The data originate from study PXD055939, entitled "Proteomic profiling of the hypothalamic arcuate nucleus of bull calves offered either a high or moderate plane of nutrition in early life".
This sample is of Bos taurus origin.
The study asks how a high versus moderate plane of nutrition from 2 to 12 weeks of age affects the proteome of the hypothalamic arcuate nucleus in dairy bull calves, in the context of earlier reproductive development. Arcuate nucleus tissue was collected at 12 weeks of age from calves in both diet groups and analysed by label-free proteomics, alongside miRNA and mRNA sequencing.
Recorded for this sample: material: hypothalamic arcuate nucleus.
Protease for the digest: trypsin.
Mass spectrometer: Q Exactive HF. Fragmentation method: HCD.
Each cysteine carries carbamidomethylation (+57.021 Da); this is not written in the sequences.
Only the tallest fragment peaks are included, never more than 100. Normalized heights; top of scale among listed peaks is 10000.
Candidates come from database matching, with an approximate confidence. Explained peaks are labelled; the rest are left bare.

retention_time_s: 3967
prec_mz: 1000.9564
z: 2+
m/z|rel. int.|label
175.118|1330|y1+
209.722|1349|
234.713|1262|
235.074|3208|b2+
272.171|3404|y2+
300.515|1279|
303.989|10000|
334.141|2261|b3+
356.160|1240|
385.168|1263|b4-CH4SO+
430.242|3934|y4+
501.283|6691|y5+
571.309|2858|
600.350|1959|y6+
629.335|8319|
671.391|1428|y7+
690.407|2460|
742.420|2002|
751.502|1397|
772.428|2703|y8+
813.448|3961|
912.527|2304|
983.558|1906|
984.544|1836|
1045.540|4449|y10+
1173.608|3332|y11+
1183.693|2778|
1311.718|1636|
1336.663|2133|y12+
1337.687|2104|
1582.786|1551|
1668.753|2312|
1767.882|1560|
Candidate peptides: {"SM[Oxidation]VDDTYQCLTAVAGTPR": "very strong, 99%"}
Mods: oxidation on M2
Chemical formula: C82H133N23O31S2
Calculated mass: 1999.8979 Da
Intensity explained: 41%
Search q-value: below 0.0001
Protein match: Neurochondrin (NCDN, Q2KJ97)
Location: 150-167
Taxon: Bos taurus
Order not fixed by the main ion series: S1-M2, D4-T6, C9-L10, G15-T16